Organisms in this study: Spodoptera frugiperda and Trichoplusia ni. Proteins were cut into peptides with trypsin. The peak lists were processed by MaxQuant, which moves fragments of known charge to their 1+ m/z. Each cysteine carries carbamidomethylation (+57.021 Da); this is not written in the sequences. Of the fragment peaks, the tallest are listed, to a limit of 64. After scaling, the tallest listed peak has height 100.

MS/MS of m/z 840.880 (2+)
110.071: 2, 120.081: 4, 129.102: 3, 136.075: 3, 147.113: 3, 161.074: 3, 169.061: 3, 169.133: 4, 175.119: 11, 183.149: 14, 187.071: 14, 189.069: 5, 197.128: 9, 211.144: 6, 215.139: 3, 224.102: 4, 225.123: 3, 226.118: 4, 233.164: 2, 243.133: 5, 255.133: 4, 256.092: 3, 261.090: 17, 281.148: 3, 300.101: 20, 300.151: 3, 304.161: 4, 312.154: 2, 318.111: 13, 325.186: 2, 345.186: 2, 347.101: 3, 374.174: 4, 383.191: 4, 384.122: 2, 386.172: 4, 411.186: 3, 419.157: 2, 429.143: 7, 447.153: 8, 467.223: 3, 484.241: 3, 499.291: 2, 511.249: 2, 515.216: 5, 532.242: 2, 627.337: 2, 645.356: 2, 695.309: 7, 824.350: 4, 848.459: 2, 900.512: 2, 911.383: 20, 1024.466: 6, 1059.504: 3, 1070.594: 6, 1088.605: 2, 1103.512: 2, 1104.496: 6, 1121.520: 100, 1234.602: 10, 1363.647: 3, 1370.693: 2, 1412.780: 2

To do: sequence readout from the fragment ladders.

Given a precursor m/z of 840.880 and a charge of 2+, the neutral mass equals 1679.745 Da.

y series, read from the C-terminus, starting from water plus a proton (19.018):
y1 175.119: +156.101 = R
y2 304.161: +129.042 = E
y3 467.223: +163.062 = Y
y5 695.309: +228.086 = a gap consistent with M + P, or N + N
y6 824.350: +129.041 = E
y7 911.383: +87.033 = S
y8 1024.466: +113.083 = L/I
y9 1121.520: +97.054 = P
y10 1234.602: +113.082 = L/I
y11 1363.647: +129.045 = E
Last y -> MH+ (whole peptide): 317.11 = a gap consistent with M + W

b ladder (N-terminus first), start = proton (1.007):
b? 187.071: +186.064 = a gap consistent with W, or A + D, or E + G
b? 318.111: +131.040 = M
b? 447.153: +129.042 = E

Result: <186.064>MELPLSE<228.086>YER, incomplete where a mass is shown. L stands for leucine or isoleucine, which have the same mass.

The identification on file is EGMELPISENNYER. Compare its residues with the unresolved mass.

186.064 = EG (calculated 186.064)
228.086 = NN (calculated 228.086)
Peptide mass: 1679.746 Da (calculated).

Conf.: near certain
Assignments: immonium Y at 136.075; int. GM-CO at 161.074; b2-H2O at 169.061; y1 at 175.119; int. LP-CO at 183.149; b2 at 187.071; int. GM at 189.069; int. LP at 211.144; int. EL-CO at 215.139; int. EL-H2O at 225.123; int. EL at 243.133; int. ME at 261.090; b3-H2O at 300.101; y2 at 304.161; b3 at 318.111; int. MEL at 374.174; a4 at 419.157; b4-H2O at 429.143; b4 at 447.153; y3 at 467.223; y5 at 695.309; y6 at 824.350; y7 at 911.383; y8 at 1024.466; y9-H2O at 1103.512; y9-NH3 at 1104.496; y9 at 1121.520; y10 at 1234.602; y11 at 1363.647